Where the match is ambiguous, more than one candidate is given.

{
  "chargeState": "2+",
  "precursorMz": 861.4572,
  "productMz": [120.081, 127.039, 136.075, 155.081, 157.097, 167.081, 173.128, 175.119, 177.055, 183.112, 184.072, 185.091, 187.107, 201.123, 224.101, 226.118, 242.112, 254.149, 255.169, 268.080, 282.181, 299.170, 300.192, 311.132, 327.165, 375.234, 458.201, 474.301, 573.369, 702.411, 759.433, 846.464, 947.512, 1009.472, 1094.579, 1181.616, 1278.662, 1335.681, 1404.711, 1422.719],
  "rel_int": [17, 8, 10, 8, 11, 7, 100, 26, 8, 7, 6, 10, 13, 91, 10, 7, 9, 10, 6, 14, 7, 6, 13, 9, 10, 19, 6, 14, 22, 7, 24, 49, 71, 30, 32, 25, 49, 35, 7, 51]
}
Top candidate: SLVSGPSFTSGEVVSLR
Match confidence: firm
Formula: C75H124N20O26
Intensity explained: 85%
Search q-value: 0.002
Measured neutral mass: 1720.900 Da
Specificity: one end was not made by the enzyme
Stretches of unproven order: S1-L2, S15-L16
Fragment ions: 120.08: imm(F); 155.08: int. GP; 157.10: int. PS-CO; 167.08: int. PS-H2O; 173.13: a2; 175.12: y1; 183.11: b2-H2O; 185.09: int. PS; 187.11: int. VS; 201.12: b2; 224.10: int. SGP-H2O; 242.11: int. SGP; 282.18: b3-H2O; 300.19: b3; 375.23: y3; 474.30: y4; 573.37: y5; 702.41: y6; 759.43: y7; 846.46: y8; 947.51: y9; 1094.58: y10; 1181.62: y11; 1278.66: y12; 1335.68: y13; 1404.71: y14-H2O; 1422.72: y14

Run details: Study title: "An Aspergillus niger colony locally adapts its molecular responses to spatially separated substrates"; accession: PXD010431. In terms of species, the sample is from Aspergillus niger. The study asks whether a single Aspergillus niger colony adapts its molecular responses locally when different parts of it grow on spatially separated carbon substrates (glucose, wheat bran, sugar beet pulp). Colony sections were profiled by transcriptomics, proteomics and metabolomics; this dataset holds a proteomics run. Recorded for this sample: extract: tryptic peptides. The peptides result from digestion with trypsin. The instrument was Q Exactive.